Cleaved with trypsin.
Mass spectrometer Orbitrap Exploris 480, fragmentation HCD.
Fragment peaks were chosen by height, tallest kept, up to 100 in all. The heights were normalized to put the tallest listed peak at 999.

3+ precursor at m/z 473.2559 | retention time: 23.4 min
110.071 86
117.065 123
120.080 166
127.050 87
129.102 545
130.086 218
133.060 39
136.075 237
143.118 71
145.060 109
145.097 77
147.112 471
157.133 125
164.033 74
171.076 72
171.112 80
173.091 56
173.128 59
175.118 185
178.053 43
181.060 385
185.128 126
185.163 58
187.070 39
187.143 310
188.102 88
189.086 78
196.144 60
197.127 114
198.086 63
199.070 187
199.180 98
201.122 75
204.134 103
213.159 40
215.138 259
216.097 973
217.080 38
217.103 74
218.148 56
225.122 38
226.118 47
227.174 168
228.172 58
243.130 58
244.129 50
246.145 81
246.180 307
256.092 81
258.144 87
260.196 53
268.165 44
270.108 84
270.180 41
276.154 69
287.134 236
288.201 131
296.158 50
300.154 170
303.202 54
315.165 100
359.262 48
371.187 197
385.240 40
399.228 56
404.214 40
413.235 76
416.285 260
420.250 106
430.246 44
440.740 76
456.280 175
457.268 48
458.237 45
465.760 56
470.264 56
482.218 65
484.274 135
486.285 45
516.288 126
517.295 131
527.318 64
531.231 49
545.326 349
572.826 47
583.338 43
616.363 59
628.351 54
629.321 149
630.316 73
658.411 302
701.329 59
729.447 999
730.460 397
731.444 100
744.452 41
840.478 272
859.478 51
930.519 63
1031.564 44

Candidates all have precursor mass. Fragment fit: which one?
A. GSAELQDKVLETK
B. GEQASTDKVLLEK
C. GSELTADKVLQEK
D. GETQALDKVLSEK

C

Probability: 0.99
Fragment annotation: 147.112 [y1], 276.154 [y2], 404.214 [y3], 517.295 [y4], 616.363 [y5], 744.452 [y6], 859.478 [y7], 430.246 [y7++], 930.519 [y8], 465.760 [y8++], 1031.564 [y9], 516.288 [y9++], 572.826 [y10++], 145.060 [b2], 129.102 [y1-H2O], 130.086 [y1-NH3], 258.144 [y2-H2O], 628.351 [y11-H2O++], 127.050 [b2-H2O], 256.092 [b3-H2O], 117.065 [a2]